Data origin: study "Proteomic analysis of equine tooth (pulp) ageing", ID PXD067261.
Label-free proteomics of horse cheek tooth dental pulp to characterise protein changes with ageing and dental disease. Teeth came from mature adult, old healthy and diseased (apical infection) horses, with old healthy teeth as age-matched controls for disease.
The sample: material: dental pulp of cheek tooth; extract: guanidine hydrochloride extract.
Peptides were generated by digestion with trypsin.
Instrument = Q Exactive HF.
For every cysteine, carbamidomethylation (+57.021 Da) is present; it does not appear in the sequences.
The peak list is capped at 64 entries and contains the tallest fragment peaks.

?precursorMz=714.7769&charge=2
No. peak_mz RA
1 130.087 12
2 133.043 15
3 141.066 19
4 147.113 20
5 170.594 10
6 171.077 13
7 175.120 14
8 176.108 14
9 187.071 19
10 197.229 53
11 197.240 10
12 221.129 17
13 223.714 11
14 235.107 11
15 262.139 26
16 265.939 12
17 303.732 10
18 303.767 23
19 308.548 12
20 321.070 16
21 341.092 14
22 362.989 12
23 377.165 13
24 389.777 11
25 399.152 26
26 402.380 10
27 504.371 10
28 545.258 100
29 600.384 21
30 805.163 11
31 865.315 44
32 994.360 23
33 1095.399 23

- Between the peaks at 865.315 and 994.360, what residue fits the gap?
  That is a gap of 129.045, so it matches glutamate (E) (residue mass 129.043).

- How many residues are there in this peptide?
  Residue count: 12.

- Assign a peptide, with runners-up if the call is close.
  ADFTECCPADDK
Match confidence: 0.99

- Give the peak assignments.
  y1-NH3 130.09, Imm-C(cam) 133.04, y1 147.11, b2 187.07, y2 262.14, internal CC 321.07, y3 377.17, internal PADD 399.15, y5 545.26, y7 865.32, y8 994.36, y9 1095.40

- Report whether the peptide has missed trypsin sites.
  No.

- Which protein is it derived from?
  Albumin (ALB, P35747), residues 186 to 197.

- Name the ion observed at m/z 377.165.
  Identity of m/z 377.165: y3 - the last 3 residues (DDK), charge 1+.

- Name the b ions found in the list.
  b2.